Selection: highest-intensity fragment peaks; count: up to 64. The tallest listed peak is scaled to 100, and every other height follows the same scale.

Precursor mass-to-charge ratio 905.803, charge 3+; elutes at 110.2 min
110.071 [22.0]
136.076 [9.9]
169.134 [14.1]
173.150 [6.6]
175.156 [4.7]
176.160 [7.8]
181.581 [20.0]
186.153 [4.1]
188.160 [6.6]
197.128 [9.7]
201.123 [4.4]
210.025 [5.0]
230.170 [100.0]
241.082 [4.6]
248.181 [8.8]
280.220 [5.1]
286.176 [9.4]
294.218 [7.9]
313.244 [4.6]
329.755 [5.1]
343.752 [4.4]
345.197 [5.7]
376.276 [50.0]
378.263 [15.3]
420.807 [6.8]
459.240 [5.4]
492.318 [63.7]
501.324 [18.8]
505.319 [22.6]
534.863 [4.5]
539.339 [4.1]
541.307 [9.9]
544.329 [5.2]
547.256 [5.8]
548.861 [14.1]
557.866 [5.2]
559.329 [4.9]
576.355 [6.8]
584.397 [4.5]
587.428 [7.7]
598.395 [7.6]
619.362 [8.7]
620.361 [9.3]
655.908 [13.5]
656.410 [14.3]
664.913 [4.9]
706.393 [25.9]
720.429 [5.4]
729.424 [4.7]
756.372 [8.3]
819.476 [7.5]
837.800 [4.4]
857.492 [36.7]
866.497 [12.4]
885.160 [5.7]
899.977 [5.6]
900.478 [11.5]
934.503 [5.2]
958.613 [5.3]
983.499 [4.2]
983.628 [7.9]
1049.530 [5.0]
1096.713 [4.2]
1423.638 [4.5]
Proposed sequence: [TMT6plex]-K[TMT6plex]VS[Phospho]IDLVDEEDDISNEK[TMT6plex] (confidence 99%)
Formula: C105[13C]12H195N23[15N]3O44P | Monoisotopic mass: 2714.3872 Da | Share of listed intensity explained: 57% | Bond coverage: 10 of 16 | Protein match: Uncharacterized protein (PF3D7_0817600, Q8IB11) | Protein positions: 178-194 | Organism: Plasmodium falciparum | Neutral mass: 2714.387 Da | Order not shown by the fragments: S3-D5, L6-E10
Fragment ions: 230.170 [whole tag] | 294.218 [b(1)^2] | 343.752 [b(2)^2] | 376.276 [y(1)] | 378.263 [b(3)-98^2] | 459.240 [y(6)-17^2] | 492.318 [b(5)-98^2] | 505.319 [y(2)] | 541.307 [b(5)^2] | 548.861 [b(6)-98^2] | 587.428 [b(1)] | 598.395 [b(7)-98^2] | 619.362 [y(3)] | 655.908 [b(8)-98^2] | 656.410 [b(8)-98^2 iso1] | 706.393 [y(4)] | 720.429 [b(9)-98^2] | 819.476 [y(5)] | 899.977 [b(12)-98^2] | 900.478 [b(12)-98^2 iso1] | 934.503 [y(6)] | 983.628 [b(5)-98] | 1049.530 [y(7)] | 1096.713 [b(6)-98]

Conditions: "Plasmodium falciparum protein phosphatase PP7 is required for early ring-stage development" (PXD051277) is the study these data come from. The sample derives from Plasmodium falciparum 3D7. The sample: strain: 3D7 DiCre PP7-HA:loxP; material: schizonts (saponin-lysed parasite pellet); medium: RPMI 1640 with Albumax II in human erythrocytes; extract: SMOAC phosphopeptide enrichment, basic reversed-phase fractionation; tmt channels: vehicle (DMSO) vs rapamycin-induced PP7 disruption, 5 each; fraction: fraction 4. Protease for the digest: trypsin. The mass spectrometer used was Orbitrap Eclipse, with HCD as the fragmentation method.